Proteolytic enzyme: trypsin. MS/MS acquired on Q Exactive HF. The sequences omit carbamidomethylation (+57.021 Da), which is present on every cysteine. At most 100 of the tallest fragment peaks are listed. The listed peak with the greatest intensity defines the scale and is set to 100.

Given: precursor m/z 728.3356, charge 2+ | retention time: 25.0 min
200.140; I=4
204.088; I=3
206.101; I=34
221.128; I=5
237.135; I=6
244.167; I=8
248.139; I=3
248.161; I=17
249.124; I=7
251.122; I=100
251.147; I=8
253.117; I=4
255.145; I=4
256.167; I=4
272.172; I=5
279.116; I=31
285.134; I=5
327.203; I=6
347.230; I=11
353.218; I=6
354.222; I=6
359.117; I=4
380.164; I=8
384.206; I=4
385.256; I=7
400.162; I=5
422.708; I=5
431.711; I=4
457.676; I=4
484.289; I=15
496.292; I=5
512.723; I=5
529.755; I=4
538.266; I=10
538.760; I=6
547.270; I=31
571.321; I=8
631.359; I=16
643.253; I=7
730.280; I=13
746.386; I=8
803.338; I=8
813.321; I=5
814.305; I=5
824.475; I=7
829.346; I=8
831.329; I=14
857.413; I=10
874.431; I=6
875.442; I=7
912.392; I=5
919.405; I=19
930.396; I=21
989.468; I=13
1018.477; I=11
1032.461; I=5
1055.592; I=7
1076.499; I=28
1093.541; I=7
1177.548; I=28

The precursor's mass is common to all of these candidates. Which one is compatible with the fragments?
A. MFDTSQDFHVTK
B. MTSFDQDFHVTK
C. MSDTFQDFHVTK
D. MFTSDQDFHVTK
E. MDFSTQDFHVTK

D
Matched b and y fragment ions: 8 for A, 7 for B, 6 for C, 11 for D and 6 for E.

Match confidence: confident
Peak identities: {"a2": 251.122, "b2": 279.116, "y10": 1177.548, "y9": 1076.499, "y2": 248.161, "y5": 631.359, "y4": 484.289, "y8": 989.468, "y3": 347.230, "y7-17": 857.413, "b3": 380.164, "y6": 746.386, "internal-FT": 249.124, "internal-HV": 237.135, "y9^2": 538.760, "internal-FT-28": 221.128, "internal-FH": 285.134, "internal-DFH": 400.162, "internal-FHV": 384.206, "y9-18^2": 529.755, "internal-DQD": 359.117}